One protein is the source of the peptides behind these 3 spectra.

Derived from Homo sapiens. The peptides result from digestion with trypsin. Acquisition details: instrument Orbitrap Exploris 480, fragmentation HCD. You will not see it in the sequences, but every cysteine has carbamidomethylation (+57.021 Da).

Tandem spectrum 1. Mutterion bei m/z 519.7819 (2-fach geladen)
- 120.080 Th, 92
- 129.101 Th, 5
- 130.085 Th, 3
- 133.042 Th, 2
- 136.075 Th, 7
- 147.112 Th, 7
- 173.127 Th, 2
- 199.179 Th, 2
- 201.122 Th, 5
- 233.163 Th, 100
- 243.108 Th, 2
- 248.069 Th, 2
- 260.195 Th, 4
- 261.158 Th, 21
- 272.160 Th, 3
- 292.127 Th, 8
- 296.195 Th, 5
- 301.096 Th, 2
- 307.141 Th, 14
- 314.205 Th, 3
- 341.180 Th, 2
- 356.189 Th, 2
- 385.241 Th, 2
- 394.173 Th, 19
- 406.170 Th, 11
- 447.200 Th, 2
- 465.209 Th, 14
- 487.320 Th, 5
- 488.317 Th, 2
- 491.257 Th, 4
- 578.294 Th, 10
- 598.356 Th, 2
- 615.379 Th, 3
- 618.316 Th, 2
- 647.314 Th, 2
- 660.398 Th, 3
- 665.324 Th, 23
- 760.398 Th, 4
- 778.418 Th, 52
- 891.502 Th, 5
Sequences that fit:
- FILSLASCK 0.99
Peak identities:
120.080  Imm-F
129.101  y1-H2O
130.085  y1-NH3
133.042  Imm-C(cam)
147.112  y1
173.127  LS-CO internal
201.122  LS internal
233.163  a2
248.069  SC internal
261.158  b2
272.160  SLA internal
296.195  ILS-H2O internal
307.141  y2
314.205  ILS internal
385.241  LSLA internal
394.173  y3
447.200  y4-H2O
465.209  y4
578.294  y5
647.314  y6-H2O
665.324  y6
760.398  y7-H2O

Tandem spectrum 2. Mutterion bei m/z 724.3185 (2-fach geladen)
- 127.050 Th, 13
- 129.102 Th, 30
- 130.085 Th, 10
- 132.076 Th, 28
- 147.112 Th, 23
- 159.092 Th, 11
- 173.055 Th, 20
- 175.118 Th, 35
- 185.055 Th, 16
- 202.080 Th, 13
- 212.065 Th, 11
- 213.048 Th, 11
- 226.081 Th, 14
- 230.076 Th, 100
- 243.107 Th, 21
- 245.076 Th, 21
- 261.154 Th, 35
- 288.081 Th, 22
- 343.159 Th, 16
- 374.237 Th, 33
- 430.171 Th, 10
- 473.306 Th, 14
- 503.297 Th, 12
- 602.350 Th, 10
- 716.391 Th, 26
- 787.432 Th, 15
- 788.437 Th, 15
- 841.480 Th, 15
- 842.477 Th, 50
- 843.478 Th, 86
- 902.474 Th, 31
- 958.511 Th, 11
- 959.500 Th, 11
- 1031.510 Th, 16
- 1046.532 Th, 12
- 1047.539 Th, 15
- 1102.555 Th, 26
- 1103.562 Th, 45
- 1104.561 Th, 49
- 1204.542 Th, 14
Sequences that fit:
- GDDEEWNEVLNK 0.99
Peak identities:
129.102  y1-H2O
130.085  y1-NH3
147.112  y1
159.092  Imm-W
173.055  b2
261.154  y2
288.081  b3
343.159  NEV internal
374.237  y3
430.171  EWN internal
473.306  y4
602.350  y5
716.391  y6
902.474  y7
1031.510  y8

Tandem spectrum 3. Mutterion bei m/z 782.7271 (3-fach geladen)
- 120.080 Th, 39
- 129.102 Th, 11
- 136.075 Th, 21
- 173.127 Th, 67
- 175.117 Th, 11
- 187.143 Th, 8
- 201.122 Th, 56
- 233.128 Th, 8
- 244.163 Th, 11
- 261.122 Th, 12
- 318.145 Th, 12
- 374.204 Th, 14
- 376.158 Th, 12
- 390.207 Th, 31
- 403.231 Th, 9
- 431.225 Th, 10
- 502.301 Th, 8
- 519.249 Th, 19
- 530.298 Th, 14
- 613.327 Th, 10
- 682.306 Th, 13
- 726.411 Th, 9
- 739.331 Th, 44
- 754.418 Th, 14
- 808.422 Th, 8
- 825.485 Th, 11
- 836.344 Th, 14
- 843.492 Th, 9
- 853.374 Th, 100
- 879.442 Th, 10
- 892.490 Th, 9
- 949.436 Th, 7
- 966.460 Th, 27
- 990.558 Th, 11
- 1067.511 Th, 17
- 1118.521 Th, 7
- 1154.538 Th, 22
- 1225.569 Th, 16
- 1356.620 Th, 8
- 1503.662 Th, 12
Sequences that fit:
- SLLGPYLVFMASTINGYEGTGR 0.99
Peak identities:
120.080  Imm-F
136.075  Imm-Y
173.127  a2
175.117  y1
201.122  b2
233.128  PY-CO internal
261.122  PY internal
318.145  GPY internal
374.204  PYL internal
390.207  y4
431.225  LGPY internal
519.249  y5
613.327  b6-H2O
682.306  y6
726.411  b7-H2O
739.331  y7
825.485  b8-H2O
836.344  y8-NH3
843.492  b8
853.374  y8
949.436  y9-NH3
966.460  y9
990.558  b9
1067.511  y10
1154.538  y11
1225.569  y12
1356.620  y13
1503.662  y14

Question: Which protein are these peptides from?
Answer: RNA cytidine acetyltransferase (NAT10, Q9H0A0).

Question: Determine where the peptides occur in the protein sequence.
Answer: FILSLASCK (187-195), SLLGPYLVFMASTINGYEGTGR (400-421), GDDEEWNEVLNK (967-978).

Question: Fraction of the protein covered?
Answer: 4% of the sequence (43 out of 1025 residues).